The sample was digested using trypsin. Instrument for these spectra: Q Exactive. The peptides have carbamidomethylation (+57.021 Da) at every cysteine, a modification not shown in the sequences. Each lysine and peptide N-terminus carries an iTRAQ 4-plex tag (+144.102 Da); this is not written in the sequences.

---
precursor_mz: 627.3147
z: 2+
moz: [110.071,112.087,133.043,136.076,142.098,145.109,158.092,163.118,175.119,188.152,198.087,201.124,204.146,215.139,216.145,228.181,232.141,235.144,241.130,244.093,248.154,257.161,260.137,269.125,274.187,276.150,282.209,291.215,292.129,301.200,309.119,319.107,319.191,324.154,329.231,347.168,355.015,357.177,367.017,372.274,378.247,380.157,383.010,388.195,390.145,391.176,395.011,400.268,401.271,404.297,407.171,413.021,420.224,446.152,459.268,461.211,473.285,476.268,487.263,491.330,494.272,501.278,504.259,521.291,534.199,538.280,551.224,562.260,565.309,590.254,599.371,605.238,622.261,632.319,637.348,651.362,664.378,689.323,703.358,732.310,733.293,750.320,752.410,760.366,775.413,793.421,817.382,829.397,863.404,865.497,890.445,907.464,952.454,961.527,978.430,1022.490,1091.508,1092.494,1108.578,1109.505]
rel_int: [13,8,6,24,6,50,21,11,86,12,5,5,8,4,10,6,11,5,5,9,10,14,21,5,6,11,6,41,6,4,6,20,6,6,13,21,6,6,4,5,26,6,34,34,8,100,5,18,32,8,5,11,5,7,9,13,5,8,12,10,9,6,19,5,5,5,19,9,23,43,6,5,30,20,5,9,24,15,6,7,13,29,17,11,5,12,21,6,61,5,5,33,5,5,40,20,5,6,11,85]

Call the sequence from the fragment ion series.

Precursor (2+) at m/z 627.3147: neutral mass 1252.615 Da.

Start at 19.018 (water plus a proton) and follow the y series from the C-terminus:
y1 175.119: +156.101 = R
y2 274.187: +99.068 = V
y4 494.272: +220.085 = a gap consistent with G + Y
y5 565.309: +71.037 = A
y6 664.378: +99.069 = V
y7 793.421: +129.043 = E
y8 907.464: +114.043 = N
y9 1022.490: +115.026 = D
From the last y ion to the intact peptide (MH+): 231.13 = S with the terminal +144.10

Starting from a proton (1.007), the b series reads from the N-terminus:
b1 232.141: +231.134 = S with the terminal +144.10
b2 347.168: +115.027 = D
b3 461.211: +114.043 = N
b4 590.254: +129.043 = E
b5 689.323: +99.069 = V
b6 760.366: +71.043 = A
b7 817.382: +57.016 = G
The gap from the last b ion to the whole peptide (MH+, less water) is 418.23, which corresponds to a gap of unknown composition

Joining the ladders at b 817.382 and y 274.187: 163.06 = Y

The match is SDNEVAGYVR (calculated mass 1252.617 Da).

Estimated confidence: 0.99
What each peak is:
- y1, 175.119
- tag ion, 145.109
- b4, 590.254
- y8, 907.464
- y6, 664.378
- imm Y, 136.076
- y5, 565.309
- y1-NH3, 158.092
- b7, 817.382
- b2, 347.168
- y9, 1022.490
- b5, 689.323
- y2-NH3, 257.161
- b3, 461.211
- y7, 793.421
- b1, 232.141
- b6, 760.366
- a4, 562.260
- y4, 494.272
- imm R-NH3, 112.087
- a1, 204.146
- internal AGY, 292.129
- y2, 274.187
- internal EVAG, 357.177
- y3-NH3, 420.224
- y8-NH3, 890.445
- y7-H2O, 775.413